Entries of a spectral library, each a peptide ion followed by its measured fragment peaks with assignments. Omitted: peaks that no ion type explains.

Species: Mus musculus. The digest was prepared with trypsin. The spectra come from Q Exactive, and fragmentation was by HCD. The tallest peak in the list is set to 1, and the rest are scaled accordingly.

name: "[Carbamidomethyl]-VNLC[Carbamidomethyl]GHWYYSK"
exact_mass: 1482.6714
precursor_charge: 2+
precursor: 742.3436
Mz: [130.086, 136.076, 147.113, 216.134, 234.145, 271.140, 384.224, 397.208, 541.196, 560.271, 664.299, 710.341, 733.828, 738.335, 746.350, 883.410, 896.422, 924.416, 940.431, 1087.478, 1100.461, 1213.545, 1250.544, 1310.563, 1327.591]
I: [0.100, 0.135, 0.167, 0.094, 0.447, 1.000, 0.291, 0.264, 0.076, 0.274, 0.142, 0.099, 0.087, 0.227, 0.340, 0.157, 0.093, 0.194, 0.416, 0.226, 0.647, 0.684, 0.107, 0.104, 0.429]
annotation: ["y1-NH3", "immonium Y", "y1", "y2-H2O", "y2", "b2", "b3", "y3", "internal C[Carbamidomethyl]GHW", "y4", "y10++", "a6", "parent-NH3++", "b6", "y5", "y6", "a7", "b7", "y7", "b8", "y8", "y9", "b9", "y10-NH3", "y10"]
Certainty: 85%